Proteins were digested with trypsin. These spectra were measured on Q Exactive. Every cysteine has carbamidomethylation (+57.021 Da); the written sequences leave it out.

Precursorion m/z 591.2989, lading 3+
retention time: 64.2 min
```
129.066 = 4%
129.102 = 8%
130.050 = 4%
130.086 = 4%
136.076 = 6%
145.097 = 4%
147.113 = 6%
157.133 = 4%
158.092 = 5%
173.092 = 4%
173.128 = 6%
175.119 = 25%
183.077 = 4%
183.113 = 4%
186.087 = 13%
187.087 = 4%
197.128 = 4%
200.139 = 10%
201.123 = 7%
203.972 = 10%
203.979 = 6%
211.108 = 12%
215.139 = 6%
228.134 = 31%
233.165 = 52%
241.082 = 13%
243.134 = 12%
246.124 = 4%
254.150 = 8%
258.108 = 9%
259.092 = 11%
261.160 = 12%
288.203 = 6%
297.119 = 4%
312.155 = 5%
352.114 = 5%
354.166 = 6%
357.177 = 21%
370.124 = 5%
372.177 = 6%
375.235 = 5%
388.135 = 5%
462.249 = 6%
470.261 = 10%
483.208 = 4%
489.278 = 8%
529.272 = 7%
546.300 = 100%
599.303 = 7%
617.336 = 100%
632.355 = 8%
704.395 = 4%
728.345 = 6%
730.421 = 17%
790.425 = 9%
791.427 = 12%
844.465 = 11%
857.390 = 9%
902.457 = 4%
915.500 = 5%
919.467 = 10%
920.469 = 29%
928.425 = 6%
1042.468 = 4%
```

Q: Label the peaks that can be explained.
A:
| m/z | ion |
|---|---|
| 175.119 | y1 +R |
| 288.203 | y2 +L |
| 375.235 | y3 +S |
| 489.278 | y4 +N |
| 546.300 | y5 +G |
| 617.336 | y6 +A |
| 730.421 | y7 +L |
| 844.465 | y8 +N |
| 915.500 | y9 +A |
| 228.134 | b2 +VQ |
| 357.177 | b3 +E |
| 470.261 | b4 +L |
| 599.303 | b5 +E |
| 728.345 | b6 +E |
| 857.390 | b7 +E |
| 928.425 | b8 +A |
| 1042.468 | b9 +N |
| 158.092 | y1-NH3 |
| 529.272 | y5-NH3 |
| 211.108 | b2-NH3 |
| 200.139 | a2 |
| 129.066 | AG internal |
| 173.128 | SL-CO internal |
| 183.113 | SL-H2O internal |
| 186.087 | AN internal |
| 201.123 | SL internal |
| 215.139 | EL-CO internal |
| 241.082 | EE-H2O internal |
| 243.134 | EL internal |
| 258.108 | QE internal |
| 259.092 | EE internal |
| 354.166 | ELE-H2O internal |
| 370.124 | EEE-H2O internal |
| 372.177 | ELE internal |
| 388.135 | EEE internal |

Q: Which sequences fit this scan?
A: VQELEEEANLAGNSLR
Conf.: very high, 99%

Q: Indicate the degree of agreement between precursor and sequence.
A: With a calculated m/z of 591.2989, the error comes to 0.0 ppm.

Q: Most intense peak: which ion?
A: m/z 546.300 = y5; the last 5 residues (GNSLR), charge 1+.

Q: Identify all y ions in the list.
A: y1, y2, y3, y4, y5, y6, y7, y8 and y9.

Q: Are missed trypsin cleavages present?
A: Zero missed sites.